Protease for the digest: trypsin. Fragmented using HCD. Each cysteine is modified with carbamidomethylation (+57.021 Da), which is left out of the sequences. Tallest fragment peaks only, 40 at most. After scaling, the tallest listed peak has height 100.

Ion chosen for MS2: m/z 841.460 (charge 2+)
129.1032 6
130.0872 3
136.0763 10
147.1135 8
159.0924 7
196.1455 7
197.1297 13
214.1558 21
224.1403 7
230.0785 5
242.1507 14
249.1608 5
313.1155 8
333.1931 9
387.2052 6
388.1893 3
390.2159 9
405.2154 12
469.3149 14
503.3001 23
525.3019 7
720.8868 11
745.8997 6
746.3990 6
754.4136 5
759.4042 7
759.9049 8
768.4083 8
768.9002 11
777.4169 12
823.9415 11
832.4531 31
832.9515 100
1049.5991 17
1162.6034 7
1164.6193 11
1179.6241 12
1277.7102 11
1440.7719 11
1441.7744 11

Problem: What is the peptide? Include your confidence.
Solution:
#1 QLYIDFRKDLGWK (0.99)

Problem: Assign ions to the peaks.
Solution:
- y(1)-H2O, 129.1032
- y(1)-NH3, 130.0872
- imm Y, 136.0763
- y(1), 147.1135
- imm W, 159.0924
- a(2), 214.1558
- b(2)-H2O, 224.1403
- b(2), 242.1507
- y(2), 333.1931
- b(3)-H2O, 387.2052
- b(3)-NH3, 388.1893
- y(3), 390.2159
- b(3), 405.2154
- y(4), 503.3001
- y(8)²⁺, 525.3019
- y(11)²⁺, 720.8868
- b(12)-H2O²⁺, 759.4042
- b(12)-H2O²⁺ iso1, 759.9049
- b(12)²⁺, 768.4083
- parent-H2O²⁺, 832.4531
- parent-NH3²⁺, 832.9515
- y(8), 1049.5991
- b(9)-NH3, 1162.6034
- y(9), 1164.6193
- b(9), 1179.6241
- y(10), 1277.7102
- y(11), 1440.7719
- y(11) iso1, 1441.7744

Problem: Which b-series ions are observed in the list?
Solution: b2, b3, b9 and b12.

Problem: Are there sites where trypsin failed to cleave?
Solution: The sequence shows 2: after R7 and K8.

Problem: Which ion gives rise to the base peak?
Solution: At m/z 832.9515 the ion is parent-NH3²⁺, which denotes the whole peptide after loss of ammonia.

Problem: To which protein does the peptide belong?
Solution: Transforming growth factor beta-1 proprotein (TGFB1, P01137), residues 297 to 309.